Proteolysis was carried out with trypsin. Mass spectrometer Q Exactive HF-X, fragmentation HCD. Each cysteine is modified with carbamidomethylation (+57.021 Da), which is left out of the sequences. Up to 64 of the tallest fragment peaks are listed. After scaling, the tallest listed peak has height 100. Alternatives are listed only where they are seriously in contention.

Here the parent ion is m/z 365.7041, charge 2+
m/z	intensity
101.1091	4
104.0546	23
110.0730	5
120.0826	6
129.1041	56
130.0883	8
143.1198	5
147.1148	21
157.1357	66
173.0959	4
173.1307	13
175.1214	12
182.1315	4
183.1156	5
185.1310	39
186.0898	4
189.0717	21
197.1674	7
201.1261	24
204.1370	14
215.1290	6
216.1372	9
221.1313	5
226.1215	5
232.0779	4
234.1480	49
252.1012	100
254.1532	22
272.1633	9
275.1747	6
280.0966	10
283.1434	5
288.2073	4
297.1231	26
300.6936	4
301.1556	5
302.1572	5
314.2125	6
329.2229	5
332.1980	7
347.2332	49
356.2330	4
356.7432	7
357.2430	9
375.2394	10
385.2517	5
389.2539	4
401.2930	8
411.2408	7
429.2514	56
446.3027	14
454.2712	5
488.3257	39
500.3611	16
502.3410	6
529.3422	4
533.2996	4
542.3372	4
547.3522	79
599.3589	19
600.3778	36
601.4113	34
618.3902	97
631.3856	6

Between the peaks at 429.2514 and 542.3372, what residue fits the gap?
Between the peaks lies a gap of 113.0858, matching leucine or isoleucine (L/I), for which the residue mass is 113.0841.

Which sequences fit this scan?
MGLPGAGK (0.99)

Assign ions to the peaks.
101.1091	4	imm K
104.0546	23	imm M
110.0730	5	?
120.0826	6	?
129.1041	56	y(1)-H2O
130.0883	8	y(1)-NH3
143.1198	5	?
147.1148	21	y(1)
157.1357	66	?
173.0959	4	?
173.1307	13	?
175.1214	12	?
182.1315	4	?
183.1156	5	?
185.1310	39	?
186.0898	4	?
189.0717	21	b(2)
197.1674	7	?
201.1261	24	?
204.1370	14	y(2)
215.1290	6	y(5)++
216.1372	9	?
221.1313	5	?
226.1215	5	?
232.0779	4	?
234.1480	49	?
252.1012	100	?
254.1532	22	?
272.1633	9	?
275.1747	6	y(3)
280.0966	10	?
283.1434	5	?
288.2073	4	?
297.1231	26	?
300.6936	4	?
301.1556	5	?
302.1572	5	b(3)
314.2125	6	?
329.2229	5	?
332.1980	7	y(4)
347.2332	49	?
356.2330	4	?
356.7432	7	?
357.2430	9	?
375.2394	10	?
385.2517	5	?
389.2539	4	?
401.2930	8	?
411.2408	7	?
429.2514	56	y(5)
446.3027	14	?
454.2712	5	?
488.3257	39	?
500.3611	16	?
502.3410	6	?
529.3422	4	?
533.2996	4	?
542.3372	4	y(6)
547.3522	79	?
599.3589	19	y(7)
600.3778	36	?
601.4113	34	?
618.3902	97	?
631.3856	6	?

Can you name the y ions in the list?
y1, y2, y3, y4, y5, y6 and y7.

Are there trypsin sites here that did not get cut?
No.